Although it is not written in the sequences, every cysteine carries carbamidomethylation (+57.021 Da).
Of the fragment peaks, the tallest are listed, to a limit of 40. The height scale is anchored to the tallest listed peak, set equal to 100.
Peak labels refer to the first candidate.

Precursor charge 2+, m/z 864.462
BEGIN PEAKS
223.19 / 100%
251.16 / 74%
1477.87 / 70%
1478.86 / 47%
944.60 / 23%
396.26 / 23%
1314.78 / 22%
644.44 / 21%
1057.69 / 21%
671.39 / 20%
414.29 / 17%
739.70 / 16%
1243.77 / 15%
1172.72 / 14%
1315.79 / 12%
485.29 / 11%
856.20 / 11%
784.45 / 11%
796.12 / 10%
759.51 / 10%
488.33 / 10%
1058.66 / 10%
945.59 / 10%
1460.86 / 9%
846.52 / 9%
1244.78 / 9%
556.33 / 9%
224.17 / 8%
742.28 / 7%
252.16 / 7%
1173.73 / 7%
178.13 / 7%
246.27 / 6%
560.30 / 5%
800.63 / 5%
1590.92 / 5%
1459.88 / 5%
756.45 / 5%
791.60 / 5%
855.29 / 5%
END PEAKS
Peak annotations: {"246.27": "y2 +VK", "488.33": "y4 +NQ", "644.44": "y6 +GV", "759.51": "y7 +D", "944.60": "y9 +GK", "1057.69": "y10 +I", "1172.72": "y11 +D", "1243.77": "y12 +A", "1314.78": "y13 +A", "1477.87": "y14 +Y", "739.70": "y14++", "1590.92": "y15 +I", "796.12": "y15++", "251.16": "b2 +HI", "414.29": "b3 +Y", "485.29": "b4 +A", "556.33": "b5 +A", "671.39": "b6 +D", "784.45": "b7 +I", "791.60": "b15++", "1459.88": "y14-H2O", "1460.86": "y14-NH3", "396.26": "b3-H2O", "223.19": "a2", "756.45": "a7", "945.59": "y9 iso1", "1058.66": "y10 iso1", "1173.73": "y11 iso1", "1244.78": "y12 iso1", "1315.79": "y13 iso1", "1478.86": "y14 iso1"}
Best hit: HIYAADIGKDGVNQVK
Probability: 99%
Mods: none; Theoretical neutral mass: 1726.9002 Da; Matched intensity: 91%; Bond coverage: 12 of 15; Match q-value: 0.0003

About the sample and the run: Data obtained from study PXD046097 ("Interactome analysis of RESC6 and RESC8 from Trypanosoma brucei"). This one is from Trypanosoma brucei. Recorded for this sample: strain: procyclic form 29-13; material: mitochondrial extract; extract: streptavidin pulldown of biotinylated proteins; genotype: RESC8-TurboID, RESC14 RNAi. The proteins had been digested by trypsin. Instrument and fragmentation method: Orbitrap Fusion Lumos, HCD. MS2 resolution: low (0.5 m/z tolerance).